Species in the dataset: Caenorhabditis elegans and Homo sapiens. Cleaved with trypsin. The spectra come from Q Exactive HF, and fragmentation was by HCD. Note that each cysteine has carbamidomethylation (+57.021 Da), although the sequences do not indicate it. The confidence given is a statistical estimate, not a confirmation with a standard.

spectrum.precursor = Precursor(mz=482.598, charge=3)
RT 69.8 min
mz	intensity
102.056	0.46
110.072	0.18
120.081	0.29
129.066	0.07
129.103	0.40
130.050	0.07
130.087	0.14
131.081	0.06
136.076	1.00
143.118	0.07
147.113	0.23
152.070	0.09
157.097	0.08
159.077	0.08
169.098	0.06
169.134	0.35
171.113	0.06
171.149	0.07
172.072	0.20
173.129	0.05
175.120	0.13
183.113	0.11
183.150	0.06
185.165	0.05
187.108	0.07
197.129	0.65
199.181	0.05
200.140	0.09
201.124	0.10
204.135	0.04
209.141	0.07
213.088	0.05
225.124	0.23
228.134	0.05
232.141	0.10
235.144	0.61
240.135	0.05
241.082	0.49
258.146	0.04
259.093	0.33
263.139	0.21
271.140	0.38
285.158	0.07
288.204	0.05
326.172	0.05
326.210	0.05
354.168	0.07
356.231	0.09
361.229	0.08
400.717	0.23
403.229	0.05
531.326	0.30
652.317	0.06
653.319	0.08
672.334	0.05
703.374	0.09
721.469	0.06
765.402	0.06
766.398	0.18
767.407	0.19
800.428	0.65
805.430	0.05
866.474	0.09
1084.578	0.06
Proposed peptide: VYVGNLPGDVREK, 0.99
Chemical formula: C64H104N18O20 | Matched intensity: 46% | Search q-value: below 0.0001 | Protein: Probable splicing factor, arginine/serine-rich 3 (rsp-3, Q9NEW6) | Position in protein: 11-23 | Taxon: Caenorhabditis elegans | Neutral mass: 1444.772 Da | Stretches of unproven order: V1-Y2, G4-L6, V10-E12
Marked peaks: 136.076 = imm. Y | 800.428 = b8 | 235.144 = a2 | 102.056 = imm. E | 129.103 = y1-18 | 271.140 = VGN internal | 531.326 = y4 | 400.717 = y7^2 | 147.113 = y1 | 263.139 = b2 | 130.087 = y1-17 | 703.374 = y6 | 285.158 = GNL internal | 1084.578 = y10 | 258.146 = y2-18